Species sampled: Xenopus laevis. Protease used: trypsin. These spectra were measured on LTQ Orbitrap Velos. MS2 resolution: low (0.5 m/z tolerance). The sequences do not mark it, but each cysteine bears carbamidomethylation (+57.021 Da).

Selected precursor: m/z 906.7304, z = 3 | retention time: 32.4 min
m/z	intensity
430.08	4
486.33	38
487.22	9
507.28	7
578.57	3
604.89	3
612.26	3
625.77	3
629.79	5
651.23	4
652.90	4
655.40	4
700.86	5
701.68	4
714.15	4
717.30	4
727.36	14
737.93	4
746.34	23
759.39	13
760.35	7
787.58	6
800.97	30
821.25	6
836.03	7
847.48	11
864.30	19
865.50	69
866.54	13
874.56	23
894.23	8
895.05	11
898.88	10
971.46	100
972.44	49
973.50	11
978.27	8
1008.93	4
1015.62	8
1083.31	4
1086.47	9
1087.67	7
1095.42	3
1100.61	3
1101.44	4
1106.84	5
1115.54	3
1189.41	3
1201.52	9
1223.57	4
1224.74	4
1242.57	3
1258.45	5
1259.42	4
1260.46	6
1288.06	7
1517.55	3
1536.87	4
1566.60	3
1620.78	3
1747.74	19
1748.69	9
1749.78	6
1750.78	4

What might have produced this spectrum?
M(+15.99)TEEPLM(+15.99)CAYCVTEPGAGSDVAGLK [99%]

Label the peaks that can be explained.
y11^2+ 486.33, b6 717.30, y8 746.34, b12^2+ 759.39, b13-H2O^2+ 800.97, b7 864.30, b14-H2O^2+ 865.50, y10 or b14^2+ 874.56, y11 971.46, y11 M+1 972.44, b9 1095.42, y12 1100.61, y13 1201.52, b10 1258.45, b10 M+1 1259.42, b12 1517.55, b14 1747.74, b14 M+1 1748.69

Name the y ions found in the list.
y8, y11, y12 and y13.